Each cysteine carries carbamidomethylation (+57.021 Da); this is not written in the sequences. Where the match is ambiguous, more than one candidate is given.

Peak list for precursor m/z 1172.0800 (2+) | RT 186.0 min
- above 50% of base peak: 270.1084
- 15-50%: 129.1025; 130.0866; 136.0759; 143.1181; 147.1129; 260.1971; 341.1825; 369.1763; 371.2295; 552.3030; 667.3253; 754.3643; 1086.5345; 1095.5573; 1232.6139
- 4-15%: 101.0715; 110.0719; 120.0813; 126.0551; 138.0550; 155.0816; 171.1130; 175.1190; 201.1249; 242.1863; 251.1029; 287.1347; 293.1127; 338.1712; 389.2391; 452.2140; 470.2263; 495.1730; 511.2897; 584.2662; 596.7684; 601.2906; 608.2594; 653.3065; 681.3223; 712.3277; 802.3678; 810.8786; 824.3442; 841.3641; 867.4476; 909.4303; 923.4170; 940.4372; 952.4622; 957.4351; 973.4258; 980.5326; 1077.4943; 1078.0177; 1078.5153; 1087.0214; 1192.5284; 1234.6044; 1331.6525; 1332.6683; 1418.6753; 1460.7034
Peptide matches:
1) GLPGDVTNQEVHDLLSDYELK via the M+1 peak 0.75
2) GLPGDVTNQ[+0.9840]EVHDLLSDYELK 0.10
3) GLPGDVTN[+0.9840]QEVHDLLSDYELK 0.05
Assignments, taking the likeliest candidate: immonium Q = 101.0715, immonium H = 110.0719, y1-H2O+ = 129.1025, y1-NH3+ = 130.0866, immonium Y = 136.0759, a2+ = 143.1181, y1+ = 147.1129, b2+ = 171.1130, y2-H2O+ = 242.1863, y2+ = 260.1971, internal PGD = 270.1084, internal PGDV = 369.1763, y3-H2O+ = 371.2295, y3+ = 389.2391, internal PGDVT = 470.2263, internal SDYE = 495.1730, y4+ = 552.3030, internal PGDVTN = 584.2662, y5+ = 667.3253, y7+ = 867.4476, y8+ = 980.5326, y19-NH3++ = 1078.0177, y19-NH3++ M+1 = 1078.5153, y19++ = 1086.5345, y9+ = 1095.5573, y10+ = 1232.6139

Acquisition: organism=Homo sapiens. Sample conditions: material: peripheral blood mononuclear cells; treatment: inflammatory stimulation; extract: nuclear proteins; method: Q Exactive LC-MS/MS. Proteins were digested with trypsin. Fragmentation: HCD.